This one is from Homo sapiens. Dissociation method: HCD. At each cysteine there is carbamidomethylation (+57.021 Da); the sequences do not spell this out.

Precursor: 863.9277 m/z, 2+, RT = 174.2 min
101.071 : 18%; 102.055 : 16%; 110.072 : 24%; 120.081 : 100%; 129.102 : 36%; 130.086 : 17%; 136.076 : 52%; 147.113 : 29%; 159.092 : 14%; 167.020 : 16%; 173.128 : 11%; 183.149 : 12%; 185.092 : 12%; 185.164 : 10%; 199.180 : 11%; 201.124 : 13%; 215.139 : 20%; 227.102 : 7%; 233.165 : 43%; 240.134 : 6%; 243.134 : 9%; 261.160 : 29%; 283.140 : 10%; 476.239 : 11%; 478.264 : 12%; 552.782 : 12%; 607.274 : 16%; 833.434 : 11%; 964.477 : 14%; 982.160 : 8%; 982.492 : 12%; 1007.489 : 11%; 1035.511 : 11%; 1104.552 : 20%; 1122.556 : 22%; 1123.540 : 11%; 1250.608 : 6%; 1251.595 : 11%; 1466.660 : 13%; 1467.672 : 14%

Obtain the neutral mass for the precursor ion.
Mass (neutral) 1725.841 Da, computed as (m/z − 1.00728) × 2.

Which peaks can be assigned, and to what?
120.081 F immonium, 233.165 a2, 129.102 y1-H2O, 147.113 y1, 261.160 b2, 1122.556 y10, 1104.552 y10-H2O, 215.139 int. LT, 130.086 y1-NH3, 607.274 y5, 102.055 E immonium, 964.477 y8, 1467.672 y14 iso1, 1466.660 y14, 552.782 y10-H2O²⁺, 1251.595 b12, 833.434 y7, 1035.511 y9, 476.239 y4, 1007.489 b10, 1250.608 y12

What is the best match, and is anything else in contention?
FLTDGASAMLIMAEEK
Posterior probability: 0.99

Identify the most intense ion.
The peak at m/z 120.081 comes from F immonium, that is, the immonium ion of phenylalanine.